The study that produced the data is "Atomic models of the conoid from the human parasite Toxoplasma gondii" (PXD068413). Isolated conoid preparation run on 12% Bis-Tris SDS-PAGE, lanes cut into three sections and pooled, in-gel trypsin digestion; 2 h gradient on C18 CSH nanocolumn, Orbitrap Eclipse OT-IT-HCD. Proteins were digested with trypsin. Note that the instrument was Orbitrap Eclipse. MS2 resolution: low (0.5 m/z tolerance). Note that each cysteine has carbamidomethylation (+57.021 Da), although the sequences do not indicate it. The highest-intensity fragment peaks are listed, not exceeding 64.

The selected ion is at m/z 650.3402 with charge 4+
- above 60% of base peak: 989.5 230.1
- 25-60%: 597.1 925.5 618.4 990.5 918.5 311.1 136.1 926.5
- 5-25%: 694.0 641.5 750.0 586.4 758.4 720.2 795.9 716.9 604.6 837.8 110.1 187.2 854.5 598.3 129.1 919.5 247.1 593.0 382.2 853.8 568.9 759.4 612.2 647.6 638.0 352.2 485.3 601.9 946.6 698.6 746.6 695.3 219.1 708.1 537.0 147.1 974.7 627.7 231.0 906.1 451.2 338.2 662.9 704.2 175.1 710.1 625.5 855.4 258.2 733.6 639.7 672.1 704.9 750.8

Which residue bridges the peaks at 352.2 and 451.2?
A gap of 99.0 fits valine (V), residue mass 99.1.

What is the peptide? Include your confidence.
TLHVVTHHGVENATQSVLRDEQK - 99%

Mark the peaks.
[(110.1, "imm. H"), (147.1, "y1"), (187.2, "a2"), (258.2, "y2-NH3"), (338.2, "y5^2"), (352.2, "b3"), (451.2, "b4"), (597.1, "b11-H2O^2"), (604.6, "y16^3 or b17^3"), (638.0, "y11^2"), (662.9, "b12^2"), (695.3, "y12^2"), (698.6, "b13^2"), (716.9, "y19^3"), (837.8, "y15^2"), (906.1, "y16^2 or b17^2"), (925.5, "b8"), (926.5, "b8 13C"), (974.7, "y17^2 or y8")]

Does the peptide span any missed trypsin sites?
1 missed, following R19.

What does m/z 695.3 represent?
The m/z 695.3 peak is y12^2, meaning the last 12 residues (NATQSVLRDEQK), charge 2+.